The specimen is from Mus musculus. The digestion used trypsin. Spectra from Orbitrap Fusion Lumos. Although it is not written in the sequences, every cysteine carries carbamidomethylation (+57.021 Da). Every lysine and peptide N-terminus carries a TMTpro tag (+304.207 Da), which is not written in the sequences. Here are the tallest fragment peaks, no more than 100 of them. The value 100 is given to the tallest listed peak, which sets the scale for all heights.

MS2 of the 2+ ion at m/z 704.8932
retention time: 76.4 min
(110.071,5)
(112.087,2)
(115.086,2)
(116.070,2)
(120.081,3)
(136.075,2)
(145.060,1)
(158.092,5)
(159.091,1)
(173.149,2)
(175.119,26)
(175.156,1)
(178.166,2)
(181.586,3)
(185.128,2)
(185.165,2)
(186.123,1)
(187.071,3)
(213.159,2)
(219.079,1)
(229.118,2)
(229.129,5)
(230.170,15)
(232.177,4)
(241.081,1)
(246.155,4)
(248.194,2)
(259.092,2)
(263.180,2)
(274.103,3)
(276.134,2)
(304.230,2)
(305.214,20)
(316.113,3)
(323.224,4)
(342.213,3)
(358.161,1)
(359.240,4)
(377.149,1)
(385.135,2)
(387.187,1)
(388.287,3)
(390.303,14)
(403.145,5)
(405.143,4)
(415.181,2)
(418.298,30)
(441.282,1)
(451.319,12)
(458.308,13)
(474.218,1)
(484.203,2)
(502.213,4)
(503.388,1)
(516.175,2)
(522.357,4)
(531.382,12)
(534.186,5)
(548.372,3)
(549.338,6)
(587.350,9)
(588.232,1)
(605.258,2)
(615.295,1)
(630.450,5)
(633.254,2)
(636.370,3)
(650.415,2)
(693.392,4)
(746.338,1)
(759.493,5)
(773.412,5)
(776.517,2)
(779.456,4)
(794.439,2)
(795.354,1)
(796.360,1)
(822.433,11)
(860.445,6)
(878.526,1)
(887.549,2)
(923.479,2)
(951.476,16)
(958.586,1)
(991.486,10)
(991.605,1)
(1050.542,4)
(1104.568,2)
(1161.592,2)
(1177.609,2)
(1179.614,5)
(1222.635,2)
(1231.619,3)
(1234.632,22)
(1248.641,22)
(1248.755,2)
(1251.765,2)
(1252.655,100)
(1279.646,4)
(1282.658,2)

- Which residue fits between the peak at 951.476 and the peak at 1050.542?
  A gap of 99.066 fits valine (V), residue mass 99.068.

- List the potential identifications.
  IMSGEEVLAR
Reliability: 99%

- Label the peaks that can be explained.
  112.087,Imm-R-NH3
158.092,y1-NH3
175.119,y1
229.129,y2-NH3
246.155,y2
274.103,int SGE
305.214,tag ion
316.113,int GEE
342.213,y3-NH3
358.161,int EEV
359.240,y3
390.303,a1
403.145,int SGEE
405.143,int MSGE
415.181,int GEEV
418.298,b1
441.282,y4-NH3
458.308,y4
549.338,b2
587.350,y5
636.370,b3
693.392,b4
773.412,y7
794.439,a5
822.433,b5
860.445,y8
923.479,a6
951.476,b6
991.486,y9
1050.542,b7
Probably co-isolated: LLVEQAK (2+), giving y1 451.319, y2 522.357, b2 531.382, b3 630.450, y3 650.415, b4 759.493, y4 779.456, y5 878.526, b5 887.549, b6 958.586, y6 991.605